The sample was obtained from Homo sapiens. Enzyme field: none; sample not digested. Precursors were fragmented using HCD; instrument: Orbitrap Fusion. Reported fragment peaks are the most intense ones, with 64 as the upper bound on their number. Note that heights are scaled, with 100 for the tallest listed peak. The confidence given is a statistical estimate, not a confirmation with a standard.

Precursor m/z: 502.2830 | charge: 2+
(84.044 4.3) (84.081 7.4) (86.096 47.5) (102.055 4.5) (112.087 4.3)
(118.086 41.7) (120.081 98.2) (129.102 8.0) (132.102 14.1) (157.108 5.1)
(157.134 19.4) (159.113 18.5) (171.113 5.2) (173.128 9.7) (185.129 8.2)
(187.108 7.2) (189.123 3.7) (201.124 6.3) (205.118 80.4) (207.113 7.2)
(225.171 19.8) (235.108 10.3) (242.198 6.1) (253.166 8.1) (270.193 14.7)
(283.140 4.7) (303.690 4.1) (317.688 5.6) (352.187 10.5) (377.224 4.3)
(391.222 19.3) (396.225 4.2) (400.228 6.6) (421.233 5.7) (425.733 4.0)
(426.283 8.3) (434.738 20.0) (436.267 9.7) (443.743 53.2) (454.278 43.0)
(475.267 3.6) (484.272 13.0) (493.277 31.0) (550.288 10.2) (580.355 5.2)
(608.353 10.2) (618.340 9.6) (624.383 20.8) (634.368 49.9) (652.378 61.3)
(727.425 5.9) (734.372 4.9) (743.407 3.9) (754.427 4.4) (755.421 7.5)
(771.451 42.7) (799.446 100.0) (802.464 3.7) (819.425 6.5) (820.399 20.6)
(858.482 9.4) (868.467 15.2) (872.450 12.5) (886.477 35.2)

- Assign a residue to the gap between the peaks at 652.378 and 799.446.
  Measured gap 147.068 versus residue mass 147.068: a match to phenylalanine (F).

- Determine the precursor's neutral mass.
  1002.551 Da. Working: subtract the proton mass 1.00728 from the m/z, then multiply by 2.

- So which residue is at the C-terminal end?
  V (valine).

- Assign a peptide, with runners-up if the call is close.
  RLPSPTFSV
Reliability: very high
Other possibilities: none close

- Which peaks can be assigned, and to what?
  L/I immonium (86.096), R-NH3 immonium (112.087), y1 (118.086), F immonium (120.081), y2-H2O (187.108), y2 (205.118), internal-FS-CO (207.113), internal-FS (235.108), a2 (242.198), b2-NH3 (253.166), b2 (270.193), b6-H2O^2 (317.688), y3 (352.187), b7-H2O^2 (391.222), b7^2 (400.228), a4 (426.283), b8-H2O^2 (434.738), b4-H2O (436.267), b8^2 (443.743), b4 (454.278), parent-H2O^2 (493.277), y5 (550.288), a6 (624.383), b6-H2O (634.368), b6 (652.378), y7 (734.372), a7 (771.451), b7 (799.446), a8 (858.482), b8-H2O (868.467), b8 (886.477)

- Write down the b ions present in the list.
  b2, b4, b6, b7 and b8.

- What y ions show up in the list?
  y1, y2, y3, y5 and y7.

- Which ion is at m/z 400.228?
  Peak at m/z 400.228, assigned b7^2: the first 7 residues (RLPSPTF), charge 2+.